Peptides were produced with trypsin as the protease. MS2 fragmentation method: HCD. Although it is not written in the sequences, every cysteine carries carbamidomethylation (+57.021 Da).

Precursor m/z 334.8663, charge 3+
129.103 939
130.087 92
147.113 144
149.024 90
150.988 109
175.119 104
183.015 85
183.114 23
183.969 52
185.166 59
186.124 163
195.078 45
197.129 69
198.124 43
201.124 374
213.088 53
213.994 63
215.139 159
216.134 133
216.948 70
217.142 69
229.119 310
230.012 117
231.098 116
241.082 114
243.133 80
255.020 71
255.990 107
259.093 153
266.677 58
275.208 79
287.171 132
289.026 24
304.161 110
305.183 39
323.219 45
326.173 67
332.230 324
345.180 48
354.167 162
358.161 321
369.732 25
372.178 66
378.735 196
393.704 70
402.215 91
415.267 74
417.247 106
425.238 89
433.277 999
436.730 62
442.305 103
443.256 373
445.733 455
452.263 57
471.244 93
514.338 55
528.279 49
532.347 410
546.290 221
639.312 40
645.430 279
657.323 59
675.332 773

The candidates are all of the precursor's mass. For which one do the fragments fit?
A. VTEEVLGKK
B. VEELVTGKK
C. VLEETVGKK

B (VEELVTGKK).

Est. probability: 0.99
Peak annotations:
ion	m/z
y1-H2O	129.10
y1-NH3	130.09
y1	147.11
int. GK	186.12
a2	201.12
int. EL-CO	215.14
y4^2	217.14
b2	229.12
int. EE-CO	231.10
int. EE-H2O	241.08
int. EL	243.13
int. EE	259.09
y5^2	266.68
y2	275.21
int. TGK	287.17
y6^2	323.22
y3	332.23
int. EEL-H2O	354.17
b3	358.16
int. EEL	372.18
y7-H2O^2	378.74
y4-H2O	415.27
y4	433.28
y8-H2O^2	443.26
y8^2	452.26
b4	471.24
y5-H2O	514.34
y5	532.35
y6	645.43